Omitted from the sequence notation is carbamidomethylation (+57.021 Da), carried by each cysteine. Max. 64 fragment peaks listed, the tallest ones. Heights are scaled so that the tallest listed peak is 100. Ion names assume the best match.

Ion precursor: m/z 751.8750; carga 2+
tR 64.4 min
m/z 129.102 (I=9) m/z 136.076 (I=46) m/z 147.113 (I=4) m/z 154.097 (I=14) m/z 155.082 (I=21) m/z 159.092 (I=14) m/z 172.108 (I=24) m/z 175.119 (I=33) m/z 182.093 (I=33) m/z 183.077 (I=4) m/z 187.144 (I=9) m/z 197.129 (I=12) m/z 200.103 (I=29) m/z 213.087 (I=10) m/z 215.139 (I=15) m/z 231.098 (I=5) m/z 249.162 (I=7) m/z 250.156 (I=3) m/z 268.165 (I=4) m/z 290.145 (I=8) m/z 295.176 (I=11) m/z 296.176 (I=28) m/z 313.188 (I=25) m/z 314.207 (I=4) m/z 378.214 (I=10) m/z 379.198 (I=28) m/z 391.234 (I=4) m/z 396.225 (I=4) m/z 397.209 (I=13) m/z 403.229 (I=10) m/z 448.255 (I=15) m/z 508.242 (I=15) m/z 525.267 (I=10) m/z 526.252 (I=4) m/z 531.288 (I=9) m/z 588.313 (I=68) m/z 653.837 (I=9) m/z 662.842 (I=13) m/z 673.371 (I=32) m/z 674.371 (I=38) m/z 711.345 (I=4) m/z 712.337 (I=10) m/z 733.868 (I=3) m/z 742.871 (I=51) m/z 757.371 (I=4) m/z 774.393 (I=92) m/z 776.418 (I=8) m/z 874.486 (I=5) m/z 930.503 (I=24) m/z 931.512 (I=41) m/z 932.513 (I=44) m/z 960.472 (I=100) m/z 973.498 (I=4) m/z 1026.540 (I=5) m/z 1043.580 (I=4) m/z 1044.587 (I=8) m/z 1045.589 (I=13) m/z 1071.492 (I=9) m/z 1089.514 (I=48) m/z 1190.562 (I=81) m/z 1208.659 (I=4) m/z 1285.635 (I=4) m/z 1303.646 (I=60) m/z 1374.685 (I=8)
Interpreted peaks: 175.119 = y1, 290.145 = y2, 403.229 = y3, 531.288 = y4, 588.313 = y5, 774.393 = y6, 960.472 = y7, 1089.514 = y8, 1190.562 = y9, 1303.646 = y10, 1374.685 = y11, 200.103 = b2, 313.188 = b3, 757.371 = y6-NH3, 1285.635 = y10-H2O, 182.093 = b2-H2O, 183.077 = b2-NH3, 295.176 = b3-H2O, 396.225 = b4-H2O, 397.209 = b4-NH3, 525.267 = b5-H2O, 526.252 = b5-NH3, 711.345 = b6-H2O, 712.337 = b6-NH3, 172.108 = a2, 742.871 = prec-H2O(2+), 187.144 = int. LT-CO, 197.129 = int. LT-H2O, 213.087 = int. TE-H2O, 215.139 = int. LT, 231.098 = int. TE, 159.092 = immonium W
Peptide matches: {"QALTEWWGQIDR": "near certain"}
PTMs: none | Calculated mass: 1501.7314 Da | Error: +2.7 ppm | Matched intensity: 63% | Taxon: Brucella abortus | Precursor neutral mass: 1501.735 Da

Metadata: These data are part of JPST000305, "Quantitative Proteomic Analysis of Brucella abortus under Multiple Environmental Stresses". Origin (species): Brucella abortus. Sample conditions: strain: 104-M; material: cells. Digestion was done with trypsin. What were the spectra measured on? Q Exactive.